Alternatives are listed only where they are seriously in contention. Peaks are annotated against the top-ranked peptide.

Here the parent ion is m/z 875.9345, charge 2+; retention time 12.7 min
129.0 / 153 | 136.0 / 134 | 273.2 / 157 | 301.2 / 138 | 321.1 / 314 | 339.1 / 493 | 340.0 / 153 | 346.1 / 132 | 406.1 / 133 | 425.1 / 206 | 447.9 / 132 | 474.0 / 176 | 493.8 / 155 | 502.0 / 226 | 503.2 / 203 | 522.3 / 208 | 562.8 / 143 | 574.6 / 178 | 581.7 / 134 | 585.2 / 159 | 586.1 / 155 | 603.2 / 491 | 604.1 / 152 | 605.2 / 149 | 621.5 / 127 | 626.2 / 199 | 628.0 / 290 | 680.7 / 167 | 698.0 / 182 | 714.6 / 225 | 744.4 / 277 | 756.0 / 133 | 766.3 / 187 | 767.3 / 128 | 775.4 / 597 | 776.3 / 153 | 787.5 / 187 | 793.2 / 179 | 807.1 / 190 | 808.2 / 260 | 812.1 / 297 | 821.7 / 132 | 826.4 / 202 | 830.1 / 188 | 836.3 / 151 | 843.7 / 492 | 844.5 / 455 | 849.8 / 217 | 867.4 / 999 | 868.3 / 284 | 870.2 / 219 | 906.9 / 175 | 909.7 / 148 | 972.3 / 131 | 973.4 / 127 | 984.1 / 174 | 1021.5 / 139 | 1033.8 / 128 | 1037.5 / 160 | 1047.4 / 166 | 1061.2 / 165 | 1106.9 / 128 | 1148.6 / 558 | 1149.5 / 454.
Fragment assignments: Imm-Y at 136.0; b3-H2O at 321.1; b3 at 339.1; b4 at 502.0; b5-H2O at 585.2; b5 at 603.2; b5+i at 604.1; y14^2 at 775.4; y8 at 867.4; y8+i at 868.3; b9 at 1021.5; y11 at 1148.6; y11+i at 1149.5
Likeliest peptide: SNHYTPLAHGSSPLNR
Estimated confidence: 90%
Chemical formula: C75H115N25O24 | Theoretical neutral mass: 1749.8547 Da | Precursor mass error: -0.1 ppm | Intensity explained: 35% | Cleavages seen: 6 of 15 | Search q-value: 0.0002 | Order not fixed by the main ion series: S1-N2, P6-A8, G10-R16

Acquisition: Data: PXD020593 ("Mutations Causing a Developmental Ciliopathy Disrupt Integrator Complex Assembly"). Species in the dataset: Drosophila melanogaster and Homo sapiens. Sample conditions: strain: S2. The sample was digested using trypsin. Analysis was carried out on Orbitrap Fusion. Fragment masses are of low resolution, good to about 0.5 m/z.